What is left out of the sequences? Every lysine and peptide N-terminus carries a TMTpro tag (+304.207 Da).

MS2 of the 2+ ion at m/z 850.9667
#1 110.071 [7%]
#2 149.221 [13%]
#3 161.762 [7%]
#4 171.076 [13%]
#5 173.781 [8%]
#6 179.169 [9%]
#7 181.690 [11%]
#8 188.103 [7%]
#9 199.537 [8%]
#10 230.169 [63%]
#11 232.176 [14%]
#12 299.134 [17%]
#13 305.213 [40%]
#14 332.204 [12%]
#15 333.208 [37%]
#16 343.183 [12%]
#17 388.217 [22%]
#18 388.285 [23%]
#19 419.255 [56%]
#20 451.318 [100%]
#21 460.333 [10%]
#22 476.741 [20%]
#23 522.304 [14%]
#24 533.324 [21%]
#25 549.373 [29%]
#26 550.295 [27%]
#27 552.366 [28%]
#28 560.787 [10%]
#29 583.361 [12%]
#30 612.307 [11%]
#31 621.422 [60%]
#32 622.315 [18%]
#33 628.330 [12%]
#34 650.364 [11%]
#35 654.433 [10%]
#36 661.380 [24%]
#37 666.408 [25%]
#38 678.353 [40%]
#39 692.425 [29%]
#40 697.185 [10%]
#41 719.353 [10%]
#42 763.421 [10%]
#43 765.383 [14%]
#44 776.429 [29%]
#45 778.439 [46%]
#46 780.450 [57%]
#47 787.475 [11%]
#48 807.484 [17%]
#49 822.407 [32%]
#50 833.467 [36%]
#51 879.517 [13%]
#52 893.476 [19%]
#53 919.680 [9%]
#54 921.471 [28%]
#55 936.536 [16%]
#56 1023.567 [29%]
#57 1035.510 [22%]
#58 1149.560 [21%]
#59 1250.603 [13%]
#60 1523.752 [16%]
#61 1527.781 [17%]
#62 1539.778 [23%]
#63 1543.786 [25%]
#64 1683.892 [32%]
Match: NMQSGVNNTK
Reliability: almost certain, 99%
Modified residues: only the fixed ones | Error: +0.9 ppm | Intensity explained: 43% | Bond coverage: 9 of 9 | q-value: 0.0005 | From protein: NADH dehydrogenase [ubiquinone] iron-sulfur protein 4, mitochondrial (Ndufs4, Q9CXZ1) | Position in protein: 86-95 | Protein's organism: Mus musculus | Peptide ends: one end was not made by the enzyme | Residues whose order the peaks leave open: none
Interpreted peaks:
| m/z | ion |
|---|---|
| 451.318 | y1 |
| 780.450 | y4 |
| 419.255 | b1 |
| 305.213 | tag ion |
| 678.353 | b3 |
| 822.407 | b5 |
| 1023.567 | y7 |
| 921.471 | b6 |
| 552.366 | y2 |
| 550.295 | b2 |
| 666.408 | y3 |
| 1035.510 | b7 |
| 1149.560 | b8 |
| 893.476 | a6 |
| 936.536 | y6 |
| 522.304 | a2 |
| 765.383 | b4 |
| 1250.603 | b9 |
| 879.517 | y5 |
| 650.364 | a3 |
| 763.421 | y4-NH3 |

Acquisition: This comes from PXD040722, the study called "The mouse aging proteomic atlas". The specimen is from Mus musculus. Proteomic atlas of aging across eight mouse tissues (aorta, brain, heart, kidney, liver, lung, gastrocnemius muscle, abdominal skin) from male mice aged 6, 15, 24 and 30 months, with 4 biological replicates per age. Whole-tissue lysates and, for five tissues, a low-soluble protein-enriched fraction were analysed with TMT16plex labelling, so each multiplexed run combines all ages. Sample conditions: strain: C57BL/6J; genotype: wild type; mixed in run: ages 6, 15, 24 and 30 months. The enzyme used for digestion was trypsin. Acquired on Orbitrap Fusion Lumos.